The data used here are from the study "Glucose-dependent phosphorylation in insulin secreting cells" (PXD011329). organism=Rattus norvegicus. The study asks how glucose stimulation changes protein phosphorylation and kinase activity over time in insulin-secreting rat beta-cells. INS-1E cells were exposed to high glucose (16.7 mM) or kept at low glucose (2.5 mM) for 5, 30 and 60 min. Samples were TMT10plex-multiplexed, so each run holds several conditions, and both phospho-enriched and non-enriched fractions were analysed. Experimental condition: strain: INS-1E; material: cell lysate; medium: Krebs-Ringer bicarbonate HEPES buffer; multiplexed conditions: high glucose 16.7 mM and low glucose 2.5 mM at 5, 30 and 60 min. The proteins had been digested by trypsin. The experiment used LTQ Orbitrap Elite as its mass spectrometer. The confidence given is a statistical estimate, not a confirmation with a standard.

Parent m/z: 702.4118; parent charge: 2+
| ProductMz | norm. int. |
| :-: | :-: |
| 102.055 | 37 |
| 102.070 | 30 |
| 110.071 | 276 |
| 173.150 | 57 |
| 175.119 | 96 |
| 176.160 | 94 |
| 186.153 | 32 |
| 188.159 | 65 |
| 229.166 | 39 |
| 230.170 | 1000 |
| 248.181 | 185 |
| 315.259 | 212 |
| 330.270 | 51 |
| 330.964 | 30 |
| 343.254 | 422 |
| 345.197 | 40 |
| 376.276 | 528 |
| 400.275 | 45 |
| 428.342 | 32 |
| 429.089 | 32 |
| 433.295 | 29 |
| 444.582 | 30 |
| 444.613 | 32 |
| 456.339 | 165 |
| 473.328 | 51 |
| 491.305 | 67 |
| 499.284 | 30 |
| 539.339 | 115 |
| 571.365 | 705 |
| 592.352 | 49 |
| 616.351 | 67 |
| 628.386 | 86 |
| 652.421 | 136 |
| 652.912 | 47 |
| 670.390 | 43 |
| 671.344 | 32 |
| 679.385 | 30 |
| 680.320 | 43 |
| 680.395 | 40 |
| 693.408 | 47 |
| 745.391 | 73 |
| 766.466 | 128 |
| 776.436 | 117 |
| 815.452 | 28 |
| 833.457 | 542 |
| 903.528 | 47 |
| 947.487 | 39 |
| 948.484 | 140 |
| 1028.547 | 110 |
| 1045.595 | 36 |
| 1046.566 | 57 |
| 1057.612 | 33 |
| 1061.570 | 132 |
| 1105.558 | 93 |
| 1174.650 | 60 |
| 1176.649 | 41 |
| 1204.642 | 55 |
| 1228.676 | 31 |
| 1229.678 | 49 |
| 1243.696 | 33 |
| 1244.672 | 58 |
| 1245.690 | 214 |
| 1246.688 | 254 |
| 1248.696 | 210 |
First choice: (tmt)-LLDGPSTDK(tmt) (confident, 99%)
Modified residues: a TMT 6/10/11-plex tag on the N-terminus and a TMT 6/10/11-plex tag on K9 | Formula: C56[13C]8H108N12[15N]2O20 | Calculated mass: 1402.8073 Da | Precursor mass error: +1.2 ppm | Bonds covered: 8 of 8 | Organism: Rattus norvegicus | Order not shown by the fragments: none
Fragment matches:
* 230.170 = cleaved tag
* 315.259 = a1
* 343.254 = b1
* 376.276 = y1
* 428.342 = a2
* 456.339 = b2
* 491.305 = y2
* 571.365 = b3
* 592.352 = y3
* 628.386 = b4
* 679.385 = y4
* 693.408 = parent-H2O++
* 776.436 = y5
* 815.452 = y6-H2O
* 833.457 = y6
* 948.484 = y7
* 1028.547 = b8
* 1061.570 = y8